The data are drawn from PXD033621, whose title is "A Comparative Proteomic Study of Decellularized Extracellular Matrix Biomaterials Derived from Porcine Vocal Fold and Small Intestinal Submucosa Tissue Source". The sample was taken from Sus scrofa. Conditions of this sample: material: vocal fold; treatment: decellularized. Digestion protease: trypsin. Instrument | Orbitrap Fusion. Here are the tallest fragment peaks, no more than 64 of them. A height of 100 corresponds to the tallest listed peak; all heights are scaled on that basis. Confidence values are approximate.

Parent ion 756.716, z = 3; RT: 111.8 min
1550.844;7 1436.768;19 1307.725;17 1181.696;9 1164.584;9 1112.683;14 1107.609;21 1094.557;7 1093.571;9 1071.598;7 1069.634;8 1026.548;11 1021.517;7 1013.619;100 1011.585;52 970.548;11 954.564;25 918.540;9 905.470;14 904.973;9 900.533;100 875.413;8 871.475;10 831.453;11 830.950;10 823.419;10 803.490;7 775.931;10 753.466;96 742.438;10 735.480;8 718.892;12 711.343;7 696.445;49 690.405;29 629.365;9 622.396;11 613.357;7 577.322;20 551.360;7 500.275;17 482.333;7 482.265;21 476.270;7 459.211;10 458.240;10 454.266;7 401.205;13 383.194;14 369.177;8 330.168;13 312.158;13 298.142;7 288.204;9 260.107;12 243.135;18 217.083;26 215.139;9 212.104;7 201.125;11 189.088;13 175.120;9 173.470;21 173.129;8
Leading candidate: TDLEMQ[Deamidated]IESLNEELAYLKK
Probability correct: 70%
Fragment ions:
a2+: 189.088
b2+: 217.083
b3-H2O+: 312.158
b3+: 330.168
b4+: 459.211
y4+: 551.360
y5+: 622.396
y12++: 718.892
y6+: 735.480
y14-H2O++: 830.950
y14-H2O++ M+1: 831.453
y15++: 905.470
y17++: 1026.548
y9+: 1107.609
y11+: 1307.725
y12+: 1436.768